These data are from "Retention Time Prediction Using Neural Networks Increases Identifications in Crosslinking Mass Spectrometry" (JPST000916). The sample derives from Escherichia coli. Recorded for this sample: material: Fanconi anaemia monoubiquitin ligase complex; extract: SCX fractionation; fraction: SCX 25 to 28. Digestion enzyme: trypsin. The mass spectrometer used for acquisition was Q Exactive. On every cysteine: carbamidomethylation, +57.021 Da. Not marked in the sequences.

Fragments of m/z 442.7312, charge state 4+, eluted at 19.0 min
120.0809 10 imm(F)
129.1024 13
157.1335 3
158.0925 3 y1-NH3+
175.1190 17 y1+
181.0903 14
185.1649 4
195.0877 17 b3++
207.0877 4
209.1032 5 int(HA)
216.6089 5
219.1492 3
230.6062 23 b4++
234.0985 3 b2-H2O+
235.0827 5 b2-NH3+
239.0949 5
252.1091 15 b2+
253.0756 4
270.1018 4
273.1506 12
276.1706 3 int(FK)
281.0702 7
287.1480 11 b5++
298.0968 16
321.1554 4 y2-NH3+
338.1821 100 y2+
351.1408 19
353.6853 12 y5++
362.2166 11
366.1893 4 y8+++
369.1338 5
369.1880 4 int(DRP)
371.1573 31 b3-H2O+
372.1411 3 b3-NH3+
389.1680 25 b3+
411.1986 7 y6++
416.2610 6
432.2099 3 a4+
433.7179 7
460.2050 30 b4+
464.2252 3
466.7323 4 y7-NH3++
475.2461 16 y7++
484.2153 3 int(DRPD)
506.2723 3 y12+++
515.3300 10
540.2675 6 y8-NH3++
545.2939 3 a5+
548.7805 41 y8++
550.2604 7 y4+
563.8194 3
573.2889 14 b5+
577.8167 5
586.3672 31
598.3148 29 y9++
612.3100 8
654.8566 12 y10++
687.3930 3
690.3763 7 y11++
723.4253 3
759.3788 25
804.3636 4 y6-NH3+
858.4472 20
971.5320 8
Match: HNHALVFKDRPDYR
Match probability: 99%
Calculated monoisotopic mass: 1766.8965 Da
Error: -0.4 ppm
Bonds covered: 11 of 13
Organism: Escherichia coli
Measured neutral mass: 1766.896 Da